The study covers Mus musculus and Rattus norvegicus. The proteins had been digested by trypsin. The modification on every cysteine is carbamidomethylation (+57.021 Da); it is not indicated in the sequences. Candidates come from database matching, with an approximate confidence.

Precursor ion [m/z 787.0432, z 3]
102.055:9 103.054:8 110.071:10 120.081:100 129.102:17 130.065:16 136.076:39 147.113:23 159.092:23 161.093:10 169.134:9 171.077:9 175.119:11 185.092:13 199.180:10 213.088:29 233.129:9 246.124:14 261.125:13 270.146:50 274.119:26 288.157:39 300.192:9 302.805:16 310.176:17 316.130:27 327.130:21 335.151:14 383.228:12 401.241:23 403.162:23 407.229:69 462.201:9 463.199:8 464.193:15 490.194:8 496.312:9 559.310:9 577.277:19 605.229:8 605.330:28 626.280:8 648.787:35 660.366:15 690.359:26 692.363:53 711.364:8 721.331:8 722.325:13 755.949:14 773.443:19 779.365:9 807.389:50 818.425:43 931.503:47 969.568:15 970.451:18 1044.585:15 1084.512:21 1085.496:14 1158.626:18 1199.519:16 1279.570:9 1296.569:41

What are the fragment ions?
y1 +K (147.113), y2 +Y (310.176), y3 +P (407.229), y5 +PT (605.330), y6 +S (692.363), y7 +N[Deamidated] (807.389), y8 +Y (970.451), y10 +DN (1199.519), y11 +P (1296.569), y11 2+ (648.787), y12 2+ +F (722.325), b3 +TSV (288.157), b4 +L (401.241), y1-H2O (129.102), b2-H2O (171.077), b3-H2O (270.146), b4-H2O (383.228), b5-H2O (496.312), a2 (161.093), internal SP (185.092), internal PD (213.088), internal PY-CO (233.129), internal SW-CO (246.124), internal PY (261.125), internal SW (274.119), internal SVL (300.192), internal WE (316.130), internal PDN (327.130), internal SWE (403.162), internal WEF (463.199), internal PDNY (490.194), E immonium (102.055), F immonium (120.081), Y immonium (136.076), W immonium (159.092)

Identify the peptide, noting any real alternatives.
TSVLLSWEFPDNYN[Deamidated]SPTPYK (prob. 0.99)

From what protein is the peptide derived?
Receptor-type tyrosine-protein phosphatase S (Ptprs, B0V2N1, Mus musculus), residues 1023 to 1042 (not unique: other genes encoding it, 4).

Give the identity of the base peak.
That's F immonium at m/z 120.081, in other words the immonium ion of phenylalanine.